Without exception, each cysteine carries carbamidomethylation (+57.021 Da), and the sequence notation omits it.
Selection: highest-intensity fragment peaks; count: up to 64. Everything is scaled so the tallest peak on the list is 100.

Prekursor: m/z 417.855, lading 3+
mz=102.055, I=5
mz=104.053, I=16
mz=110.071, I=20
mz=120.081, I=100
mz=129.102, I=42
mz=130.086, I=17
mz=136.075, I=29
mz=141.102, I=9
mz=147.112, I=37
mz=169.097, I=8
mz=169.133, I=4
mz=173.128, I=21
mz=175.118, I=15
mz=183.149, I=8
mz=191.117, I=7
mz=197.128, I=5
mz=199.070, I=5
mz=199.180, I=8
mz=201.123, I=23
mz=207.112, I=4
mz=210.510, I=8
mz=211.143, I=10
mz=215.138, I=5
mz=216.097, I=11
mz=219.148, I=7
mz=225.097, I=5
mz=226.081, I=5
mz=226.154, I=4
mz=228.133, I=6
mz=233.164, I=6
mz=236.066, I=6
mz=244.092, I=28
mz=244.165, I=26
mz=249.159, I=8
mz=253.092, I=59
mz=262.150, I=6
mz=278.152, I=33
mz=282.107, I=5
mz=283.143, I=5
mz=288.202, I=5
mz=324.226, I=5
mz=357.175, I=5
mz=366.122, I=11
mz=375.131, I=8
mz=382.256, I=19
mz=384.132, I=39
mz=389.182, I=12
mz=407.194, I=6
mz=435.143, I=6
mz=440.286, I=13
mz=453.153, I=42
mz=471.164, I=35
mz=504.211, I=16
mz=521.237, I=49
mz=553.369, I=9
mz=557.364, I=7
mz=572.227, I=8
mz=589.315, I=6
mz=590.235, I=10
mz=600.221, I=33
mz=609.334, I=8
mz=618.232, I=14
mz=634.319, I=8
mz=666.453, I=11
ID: DHMSFINEMK, very high, 99%
Chemical formula: C53H82N14O17S2 | Monoisotopic mass: 1250.5424 Da | Matched intensity: 67% | Bond coverage: 8 of 9 | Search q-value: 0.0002
Annotation: 147.112: y1, 278.152: y2, 407.194: y3, 521.237: y4, 634.319: y5, 253.092: b2, 384.132: b3, 471.164: b4, 618.232: b5, 129.102: y1-H2O, 130.086: y1-NH3, 389.182: y3-H2O, 504.211: y4-NH3, 366.122: b3-H2O, 453.153: b4-H2O, 600.221: b5-H2O, 225.097: a2, 590.235: a5, 216.097: internal NE-CO, 226.081: internal NE-H2O, 228.133: internal IN, 244.092: internal NE, 357.175: internal INE, 375.131: internal NEM, 102.055: imm E, 104.053: imm M, 110.071: imm H, 120.081: imm F

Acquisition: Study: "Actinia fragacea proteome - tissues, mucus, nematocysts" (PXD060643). Material from Actinia fragacea was analysed. Recorded for this sample: material: nematocysts; extract: SDT buffer protein extract, trypsin digest. Digested with trypsin. Instrument for these spectra: Q Exactive HF.